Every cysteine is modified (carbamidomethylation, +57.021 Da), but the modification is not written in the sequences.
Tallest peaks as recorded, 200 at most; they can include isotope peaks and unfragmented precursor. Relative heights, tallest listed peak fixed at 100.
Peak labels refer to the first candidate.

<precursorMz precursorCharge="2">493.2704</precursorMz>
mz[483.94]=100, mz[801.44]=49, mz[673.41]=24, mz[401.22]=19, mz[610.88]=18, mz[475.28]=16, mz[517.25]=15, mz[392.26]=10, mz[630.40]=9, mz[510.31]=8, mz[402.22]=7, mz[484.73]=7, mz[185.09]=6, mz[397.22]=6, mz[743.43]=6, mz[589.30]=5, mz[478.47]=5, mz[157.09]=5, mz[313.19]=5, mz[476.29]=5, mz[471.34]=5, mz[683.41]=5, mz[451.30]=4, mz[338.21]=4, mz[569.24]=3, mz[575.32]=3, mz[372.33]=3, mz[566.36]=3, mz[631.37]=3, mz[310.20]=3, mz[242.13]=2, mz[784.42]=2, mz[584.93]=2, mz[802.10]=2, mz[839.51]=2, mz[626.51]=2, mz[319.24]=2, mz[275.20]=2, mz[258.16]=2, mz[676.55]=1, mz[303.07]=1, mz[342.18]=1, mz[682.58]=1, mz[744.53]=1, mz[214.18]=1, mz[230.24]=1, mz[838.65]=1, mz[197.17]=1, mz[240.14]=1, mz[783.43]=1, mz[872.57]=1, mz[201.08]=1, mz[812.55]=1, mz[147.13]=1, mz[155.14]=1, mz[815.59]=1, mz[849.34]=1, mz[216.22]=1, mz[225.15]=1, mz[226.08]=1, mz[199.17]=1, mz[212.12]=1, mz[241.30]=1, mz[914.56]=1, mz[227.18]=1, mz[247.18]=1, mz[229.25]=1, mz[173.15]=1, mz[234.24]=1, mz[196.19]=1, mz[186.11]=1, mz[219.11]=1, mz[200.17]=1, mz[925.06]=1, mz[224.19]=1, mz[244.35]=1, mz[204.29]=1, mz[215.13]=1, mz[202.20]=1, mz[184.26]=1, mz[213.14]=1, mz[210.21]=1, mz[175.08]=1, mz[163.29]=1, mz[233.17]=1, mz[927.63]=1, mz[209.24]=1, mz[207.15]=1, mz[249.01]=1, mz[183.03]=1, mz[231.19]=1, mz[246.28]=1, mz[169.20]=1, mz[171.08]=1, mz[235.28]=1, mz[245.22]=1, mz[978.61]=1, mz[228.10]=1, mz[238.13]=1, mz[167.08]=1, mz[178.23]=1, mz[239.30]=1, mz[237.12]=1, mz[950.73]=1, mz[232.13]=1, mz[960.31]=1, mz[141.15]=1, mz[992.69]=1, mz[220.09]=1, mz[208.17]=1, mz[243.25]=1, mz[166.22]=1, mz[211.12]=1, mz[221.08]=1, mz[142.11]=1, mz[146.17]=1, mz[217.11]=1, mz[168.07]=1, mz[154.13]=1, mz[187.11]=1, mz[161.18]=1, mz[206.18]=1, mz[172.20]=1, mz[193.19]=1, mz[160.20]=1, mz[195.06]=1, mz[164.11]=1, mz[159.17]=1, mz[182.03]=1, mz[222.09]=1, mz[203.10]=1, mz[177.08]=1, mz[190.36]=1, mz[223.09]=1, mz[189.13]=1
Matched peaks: 483.94 is prec-H2O++, 801.44 is y6+, 673.41 is y5+, 401.22 is y6++, 392.26 is y6-H2O++, 510.31 is y4+, 185.09 is b2+, 397.22 is y3+, 589.30 is b5+, 157.09 is a2+, 313.19 is b3+, 476.29 is b4+, 310.20 is y2+, 784.42 is y6-NH3+
Candidates, best first:
1. AIQYLSYK (0.99)
Mods: none; Theoretical neutral mass: 984.5280 Da; Precursor error: -1.8 ppm; Share of listed intensity explained: 61%; Cleavages seen: 5 of 7; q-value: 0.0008; Source protein: Regulatory protein RecX (recX, A6QI55); Precursor neutral mass: 984.526 Da; Stretches of unproven order: A1-I2, Y7-K8

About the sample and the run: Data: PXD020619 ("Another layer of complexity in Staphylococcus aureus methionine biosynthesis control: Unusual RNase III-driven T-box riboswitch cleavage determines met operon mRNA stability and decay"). The sample is from Staphylococcus aureus subsp. aureus str. Newman. Sample details: strain: Newman; material: cells; medium: chemically defined medium without methionine; treatment: methionine addition after methionine deprivation; dose: 10 mM methionine. The proteins had been digested by trypsin. Fragment m/z values are accurate only to about 0.5.